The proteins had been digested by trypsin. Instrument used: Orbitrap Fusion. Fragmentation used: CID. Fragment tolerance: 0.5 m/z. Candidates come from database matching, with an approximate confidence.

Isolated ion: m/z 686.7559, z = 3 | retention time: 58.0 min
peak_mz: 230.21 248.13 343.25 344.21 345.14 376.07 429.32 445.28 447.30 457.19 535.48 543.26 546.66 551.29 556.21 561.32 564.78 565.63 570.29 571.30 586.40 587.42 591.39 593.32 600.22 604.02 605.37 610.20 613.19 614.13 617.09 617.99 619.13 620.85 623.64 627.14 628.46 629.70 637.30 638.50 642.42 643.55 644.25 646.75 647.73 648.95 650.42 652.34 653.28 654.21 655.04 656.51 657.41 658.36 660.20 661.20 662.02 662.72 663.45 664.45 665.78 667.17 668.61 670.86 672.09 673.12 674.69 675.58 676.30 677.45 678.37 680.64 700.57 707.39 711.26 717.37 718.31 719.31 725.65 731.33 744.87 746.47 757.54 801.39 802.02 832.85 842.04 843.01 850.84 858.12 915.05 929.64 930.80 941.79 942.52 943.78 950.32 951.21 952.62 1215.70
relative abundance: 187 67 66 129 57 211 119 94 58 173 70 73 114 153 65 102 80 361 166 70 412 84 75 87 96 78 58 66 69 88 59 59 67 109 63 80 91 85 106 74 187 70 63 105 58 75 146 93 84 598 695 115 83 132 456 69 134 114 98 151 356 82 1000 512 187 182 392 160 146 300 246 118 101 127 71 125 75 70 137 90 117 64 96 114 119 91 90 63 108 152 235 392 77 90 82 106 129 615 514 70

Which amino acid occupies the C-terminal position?
That is lysine (K).

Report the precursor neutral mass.
It comes to 2057.246 Da, via (m/z − 1.00728) × 3.

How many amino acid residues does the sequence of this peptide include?
Residue count: 12.

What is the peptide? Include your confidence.
(+229.16)-NILDSK(+229.16)PTANK(+42.01)K(+229.16) (near certain, 99%)

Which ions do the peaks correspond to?
376.07 -> y1 | 660.20 -> y3 | 731.33 -> y4 | 929.64 -> y6 | 744.87 -> y9^2+ | 801.39 -> y10^2+ | 858.12 -> y11^2+ | 344.21 -> b1 | 457.19 -> b2 | 570.29 -> b3 | 565.63 -> b6^2+ | 614.13 -> b7^2+ | 664.45 -> b8^2+ | 842.04 -> b11^2+ | 642.42 -> y3-H2O | 571.30 -> b3 isotope | 643.55 -> y3-H2O isotope | 661.20 -> y3 isotope | 930.80 -> y6 isotope

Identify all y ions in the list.
y1, y3, y4, y6, y9, y10 and y11.